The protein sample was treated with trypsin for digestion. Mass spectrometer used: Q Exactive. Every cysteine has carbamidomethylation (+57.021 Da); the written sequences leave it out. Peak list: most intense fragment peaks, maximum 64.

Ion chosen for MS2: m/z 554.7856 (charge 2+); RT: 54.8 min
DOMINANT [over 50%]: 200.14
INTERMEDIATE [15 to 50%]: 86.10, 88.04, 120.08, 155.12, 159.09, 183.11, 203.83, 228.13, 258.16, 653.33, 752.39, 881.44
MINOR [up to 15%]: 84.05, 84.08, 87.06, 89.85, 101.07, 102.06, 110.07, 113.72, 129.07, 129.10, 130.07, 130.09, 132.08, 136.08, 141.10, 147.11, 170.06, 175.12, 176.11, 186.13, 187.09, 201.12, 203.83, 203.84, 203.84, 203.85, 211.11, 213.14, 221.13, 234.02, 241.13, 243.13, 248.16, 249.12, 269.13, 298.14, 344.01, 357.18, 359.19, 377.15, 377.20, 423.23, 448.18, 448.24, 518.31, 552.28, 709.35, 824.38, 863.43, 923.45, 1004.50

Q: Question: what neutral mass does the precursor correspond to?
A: With 1.00728 as the proton mass, (m/z − 1.00728) × 2 = 1107.557 Da.

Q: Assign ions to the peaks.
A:
175.12: y1 +R
423.23: y3 +TF
552.28: y4 +E
653.33: y5 +T
752.39: y6 +V
881.44: y7 +E
228.13: b2 +NI
357.18: b3 +E
863.43: y7-H2O
211.11: b2-NH3
87.06: a1
200.14: a2
183.11: internal VT-H2O
201.12: internal VT
221.13: internal TF-CO
243.13: internal IE
249.12: internal TF
84.05: imm E-H2O
86.10: imm L/I
102.06: imm E
120.08: imm F

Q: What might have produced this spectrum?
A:
1. NIEVTETFR | 99%
Looks chimeric with: WVDNFAETK (2+), giving y1 147.11, y2 248.16, y3 377.20, y4 448.24, y6 709.35, y7 824.38, y8 923.45